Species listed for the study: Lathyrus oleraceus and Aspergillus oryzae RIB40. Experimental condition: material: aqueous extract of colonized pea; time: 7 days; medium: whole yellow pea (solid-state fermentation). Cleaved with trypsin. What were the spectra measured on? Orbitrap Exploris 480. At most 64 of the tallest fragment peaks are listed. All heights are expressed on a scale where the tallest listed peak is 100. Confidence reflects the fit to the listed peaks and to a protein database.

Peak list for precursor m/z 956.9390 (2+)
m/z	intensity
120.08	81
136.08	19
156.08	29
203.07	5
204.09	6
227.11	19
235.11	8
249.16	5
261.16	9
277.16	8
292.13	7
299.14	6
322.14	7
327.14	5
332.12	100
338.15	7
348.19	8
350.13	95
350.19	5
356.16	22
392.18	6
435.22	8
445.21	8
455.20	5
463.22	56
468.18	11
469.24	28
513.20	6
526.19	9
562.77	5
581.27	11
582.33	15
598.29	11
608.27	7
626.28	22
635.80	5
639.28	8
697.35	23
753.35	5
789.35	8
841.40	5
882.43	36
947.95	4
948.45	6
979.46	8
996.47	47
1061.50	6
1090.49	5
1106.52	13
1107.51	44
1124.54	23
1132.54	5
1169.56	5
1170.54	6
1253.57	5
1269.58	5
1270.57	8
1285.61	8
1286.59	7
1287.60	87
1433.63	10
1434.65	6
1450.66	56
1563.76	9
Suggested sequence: DSFLYYQNGQDILEAH (confidence 99%)
Formula: C86H121N21O29
Calculated mass: 1911.8639 Da
Mass error: -0.2 ppm
Cleavages seen: 13 of 15
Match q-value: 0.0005
Source protein: SspA (sspA, C5H8J4)
Location: 18-33
Residues whose order the peaks leave open: D1-S2, G9-Q10
Annotated peaks: 120.08 immonium F, 136.08 immonium Y, 156.08 y1, 203.07 b2, 227.11 y2, 235.11 int(SF), 249.16 int(LY-28), 261.16 int(FL), 277.16 int(LY), 292.13 int(YQ), 299.14 int(YY-28), 322.14 a3, 327.14 int(YY), 332.12 b3-18, 338.15 y3-18, 348.19 int(SFL), 350.13 b3, 356.16 y3, 435.22 a4, 445.21 b4-18, 455.20 int(YYQ), 463.22 b4, 469.24 y4, 562.77 y10^2, 582.33 y5, 598.29 a5, 608.27 b5-18, 626.28 b5, 635.80 y11-17^2, 697.35 y6, 789.35 b6, 882.43 y8, 979.46 y9-17, 996.47 y9, 1106.52 y10-18, 1107.51 y10-17, 1124.54 y10, 1269.58 y11-18, 1270.57 y11-17, 1287.60 y11, 1433.63 y12-17, 1450.66 y12, 1563.76 y13